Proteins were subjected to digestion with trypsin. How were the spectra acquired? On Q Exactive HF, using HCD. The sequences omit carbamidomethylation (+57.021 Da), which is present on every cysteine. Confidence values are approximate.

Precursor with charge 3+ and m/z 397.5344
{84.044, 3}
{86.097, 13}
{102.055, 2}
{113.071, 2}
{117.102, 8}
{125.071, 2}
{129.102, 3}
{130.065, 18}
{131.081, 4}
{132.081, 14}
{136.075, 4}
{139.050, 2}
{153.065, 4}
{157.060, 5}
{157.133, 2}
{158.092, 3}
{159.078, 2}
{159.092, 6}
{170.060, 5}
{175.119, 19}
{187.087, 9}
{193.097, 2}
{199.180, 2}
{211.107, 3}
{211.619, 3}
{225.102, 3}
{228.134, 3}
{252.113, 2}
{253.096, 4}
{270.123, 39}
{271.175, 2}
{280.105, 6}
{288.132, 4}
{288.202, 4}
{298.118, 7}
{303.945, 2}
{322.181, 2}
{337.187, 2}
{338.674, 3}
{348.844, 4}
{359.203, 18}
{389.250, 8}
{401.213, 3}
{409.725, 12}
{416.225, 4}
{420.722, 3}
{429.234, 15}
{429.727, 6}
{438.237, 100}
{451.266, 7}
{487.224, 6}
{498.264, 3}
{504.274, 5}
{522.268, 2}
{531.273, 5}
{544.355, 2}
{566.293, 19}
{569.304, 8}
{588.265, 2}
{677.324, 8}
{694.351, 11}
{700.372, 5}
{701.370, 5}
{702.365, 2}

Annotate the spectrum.
84.044: immonium E-H2O
86.097: immonium L/I
102.055: a1
131.081: internal-GT-CO
158.092: y1-NH3
159.078: internal-GT
159.092: immonium W
175.119: y1
271.175: y2-NH3
288.132: a2
288.202: y2
298.118: b2-H2O
322.181: y5-NH3++
359.203: y6++
389.250: y3
401.213: y7-NH3++
409.725: y7++
429.234: y8-H2O++
429.727: y8-NH3++
438.237: y8++
504.274: y4
522.268: y9-H2O++
531.273: y9++
700.372: y6-NH3

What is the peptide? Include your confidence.
EWGTGRDTLR
Chance of being right: 0.99
Alternative assignments: none in contention

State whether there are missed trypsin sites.
1 found, after R6.

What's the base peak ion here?
The ion observed at m/z 438.237 is y8++. It represents the last 8 residues (GTGRDTLR), charge 2+.